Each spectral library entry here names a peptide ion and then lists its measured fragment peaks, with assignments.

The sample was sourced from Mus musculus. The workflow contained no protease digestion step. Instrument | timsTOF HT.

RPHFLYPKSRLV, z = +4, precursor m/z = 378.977
243.141	16	?
256.174	15	?
257.143	10	?
269.646	21	b4++
285.131	28	?
293.112	22	?
295.580	15	?
308.102	12	?
314.212	15	?
327.221	20	?
329.711	27	?
331.191	25	?
341.221	21	y6-H2O++
341.782	12	?
350.229	16	y6++
354.231	15	?
356.184	41	?
357.230	20	?
369.252	12	?
372.222	14	?
372.231	15	?
373.210	14	b3-H2O
373.242	15	?
375.232	19	?
382.729	13	?
388.267	19	?
388.280	20	?
391.223	80	b3
397.227	13	?
398.214	30	?
400.223	22	?
423.747	14	?
426.270	10	?
440.811	17	?
450.220	12	?
456.042	11	?
456.296	22	y4-H2O
457.278	15	y4-NH3
469.292	10	?
474.303	100	y4
484.172	15	?
494.298	19	?
538.290	27	b4
540.357	10	?
561.281	10	internal-HFLY
562.347	17	?
583.377	9	?
588.342	13	?
590.326	14	?
602.400	78	y5
602.420	14	?
603.394	11	?
606.349	9	?
611.425	18	?
616.322	11	?
623.375	18	a5
624.415	11	?
625.380	13	?
636.375	13	?
651.374	31	b5
653.378	10	?
699.447	31	y6
699.457	57	?
814.429	9	b6
Certainty: high

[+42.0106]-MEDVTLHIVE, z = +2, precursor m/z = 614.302
223.155	22	?
245.071	28	?
245.076	25	?
269.184	17	?
280.130	13	?
316.147	14	?
322.229	14	?
326.135	15	?
330.165	14	?
341.195	15	?
352.199	100	internal-TLH
364.235	17	internal-LHI
366.720	13	?
381.178	15	?
390.717	14	?
418.129	70	b3
419.142	15	?
423.244	22	?
427.179	25	?
428.707	13	?
431.243	15	?
451.263	49	?
465.285	43	internal-TLHI
489.201	57	a4
497.274	91	y4
498.286	14	?
517.198	13	b4
518.204	14	?
564.344	33	?
564.354	25	?
566.297	46	?
574.352	17	?
582.216	16	?
600.235	44	b5-H2O
605.293	14	prec-H2O++
610.359	57	y5
618.240	18	b5
618.262	14	?
649.336	13	?
663.420	25	?
678.325	14	?
679.376	47	?
680.382	64	?
695.331	18	?
695.342	47	?
711.404	73	y6
711.423	18	?
713.321	30	b6-H2O
778.446	21	?
780.430	20	?
790.419	15	?
808.417	64	?
810.469	92	y7
811.484	30	?
827.239	15	?
827.431	14	?
868.392	30	b7
869.383	33	?
890.477	14	?
925.501	88	y8
981.465	26	b8
982.476	29	b8 iso1
1037.529	20	?
1054.533	21	y9
Certainty: high